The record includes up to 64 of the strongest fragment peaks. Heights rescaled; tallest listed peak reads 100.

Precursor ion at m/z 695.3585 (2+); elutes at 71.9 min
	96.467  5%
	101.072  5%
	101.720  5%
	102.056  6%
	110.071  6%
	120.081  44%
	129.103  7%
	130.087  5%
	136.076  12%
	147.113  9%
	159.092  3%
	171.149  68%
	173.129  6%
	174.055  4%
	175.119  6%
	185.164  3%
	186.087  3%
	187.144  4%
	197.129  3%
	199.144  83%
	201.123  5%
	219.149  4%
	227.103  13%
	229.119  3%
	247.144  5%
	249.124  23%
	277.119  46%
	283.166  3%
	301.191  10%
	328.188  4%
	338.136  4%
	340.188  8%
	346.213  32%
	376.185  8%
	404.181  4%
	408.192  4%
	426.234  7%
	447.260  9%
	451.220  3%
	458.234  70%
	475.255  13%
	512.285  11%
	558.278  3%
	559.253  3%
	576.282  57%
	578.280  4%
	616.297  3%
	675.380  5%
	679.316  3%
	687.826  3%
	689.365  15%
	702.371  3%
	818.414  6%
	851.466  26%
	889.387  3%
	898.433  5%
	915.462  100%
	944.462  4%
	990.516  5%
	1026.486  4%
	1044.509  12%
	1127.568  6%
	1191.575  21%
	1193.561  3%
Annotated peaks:
  147.113 y1
  408.192 y3
  576.282 y5
  689.365 y6
  818.414 y7
  915.462 y8
  458.234 y8^2
  1044.509 y9
  1191.575 y10
  199.144 b2
  346.213 b3
  475.255 b4
  129.103 y1-18
  130.087 y1-17
  277.119 y2-17
  512.285 y5-64
  559.253 y5-17
  851.466 y8-64
  898.433 y8-17
  426.234 y8-64^2
  1026.486 y9-18
  1127.568 y10-64
  171.149 a2
  447.260 a4
  186.087 AN internal
  219.149 VF-28 internal
  227.103 EP internal
  247.144 VF internal
  340.188 PEL internal
  376.185 VFE internal
  102.056 imm(E)
  120.081 imm(F)
Peptide call: VVFEPELPANM(+15.99)K
Conf.: firm
Alternative assignments: n/a
Molecular formula: C63H100N14O19S; Monoisotopic mass: 1388.7010 Da; Error: +1.0 ppm; Share of listed intensity explained: 82%; Backbone bonds with an ion: 8 of 11; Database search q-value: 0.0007; From protein: ER membrane protein complex subunit 1 (WBGene00304454, A0A8R1Z5I5); Protein positions: 629-640; Taxon: Pristionchus pacificus; Order not shown by the fragments: P8-A9, N10-M11

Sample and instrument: The study covers Caenorhabditis briggsae and Pristionchus pacificus. Digestion enzyme: trypsin. Instrument: Q Exactive Plus; fragmentation: HCD.